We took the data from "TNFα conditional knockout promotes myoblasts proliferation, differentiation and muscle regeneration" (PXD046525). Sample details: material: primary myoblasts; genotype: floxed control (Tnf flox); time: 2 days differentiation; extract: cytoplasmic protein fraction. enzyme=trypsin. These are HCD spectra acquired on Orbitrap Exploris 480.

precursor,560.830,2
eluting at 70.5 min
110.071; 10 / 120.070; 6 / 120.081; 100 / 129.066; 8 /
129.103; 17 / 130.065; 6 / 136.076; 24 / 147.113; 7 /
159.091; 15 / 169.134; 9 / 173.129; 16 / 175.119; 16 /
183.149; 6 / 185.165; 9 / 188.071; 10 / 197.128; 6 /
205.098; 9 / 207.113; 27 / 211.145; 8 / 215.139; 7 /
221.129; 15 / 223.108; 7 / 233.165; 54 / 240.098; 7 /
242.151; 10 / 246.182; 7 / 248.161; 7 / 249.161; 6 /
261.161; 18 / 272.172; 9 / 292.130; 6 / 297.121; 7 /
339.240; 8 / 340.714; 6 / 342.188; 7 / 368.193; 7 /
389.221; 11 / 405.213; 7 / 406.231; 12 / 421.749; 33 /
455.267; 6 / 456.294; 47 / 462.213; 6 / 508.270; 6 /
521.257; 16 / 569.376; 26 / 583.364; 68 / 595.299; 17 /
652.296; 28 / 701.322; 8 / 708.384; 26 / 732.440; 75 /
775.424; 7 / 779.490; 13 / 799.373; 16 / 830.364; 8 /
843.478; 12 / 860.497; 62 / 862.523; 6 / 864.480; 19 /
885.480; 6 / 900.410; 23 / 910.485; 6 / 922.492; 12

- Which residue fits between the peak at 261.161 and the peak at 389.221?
  The separation is 128.060, consistent with glutamine (Q) at residue mass 128.059.

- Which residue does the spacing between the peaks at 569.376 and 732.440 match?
  Observed difference: 163.064. Matching residue: tyrosine (Y). Residue mass: 163.063.

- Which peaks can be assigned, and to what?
  175.119  y1 +R
456.294  y4 +PAI
569.376  y5 +L
732.440  y6 +Y
860.497  y7 +Q
261.161  b2 +FL
389.221  b3 +Q
843.478  y7-NH3
233.165  a2
183.149  internal LP-CO
211.145  internal LP
242.151  internal LQ
292.130  internal QY
405.213  internal LQY
120.081  imm F
136.076  imm Y

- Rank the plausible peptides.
  FLQYLPAIR
Match confidence: high

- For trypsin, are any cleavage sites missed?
  Zero missed sites.

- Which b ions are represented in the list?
  b2 and b3.